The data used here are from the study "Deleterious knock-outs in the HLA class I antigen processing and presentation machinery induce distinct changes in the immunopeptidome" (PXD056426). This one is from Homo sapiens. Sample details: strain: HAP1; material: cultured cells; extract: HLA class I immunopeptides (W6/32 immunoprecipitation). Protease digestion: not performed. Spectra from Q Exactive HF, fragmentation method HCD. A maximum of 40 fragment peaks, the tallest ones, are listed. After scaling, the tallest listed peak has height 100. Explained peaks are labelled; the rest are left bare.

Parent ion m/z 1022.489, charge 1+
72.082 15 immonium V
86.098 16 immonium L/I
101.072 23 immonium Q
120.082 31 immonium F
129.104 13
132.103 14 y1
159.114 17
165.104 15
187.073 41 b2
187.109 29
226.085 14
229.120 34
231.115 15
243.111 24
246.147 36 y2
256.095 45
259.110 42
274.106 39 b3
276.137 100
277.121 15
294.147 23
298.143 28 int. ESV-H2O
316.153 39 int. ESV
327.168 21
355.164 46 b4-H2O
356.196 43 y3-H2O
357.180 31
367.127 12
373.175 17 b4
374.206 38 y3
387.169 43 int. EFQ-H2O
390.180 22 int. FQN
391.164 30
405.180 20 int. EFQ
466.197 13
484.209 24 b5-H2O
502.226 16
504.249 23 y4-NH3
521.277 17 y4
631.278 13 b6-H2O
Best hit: GESVEFQNL (prob. 99%)
PTMs: none
Molecular formula: C44H67N11O17
Calculated mass: 1021.4716 Da
Intensity explained: 54%
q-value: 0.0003
Organism: Homo sapiens
Precursor neutral mass: 1021.482 Da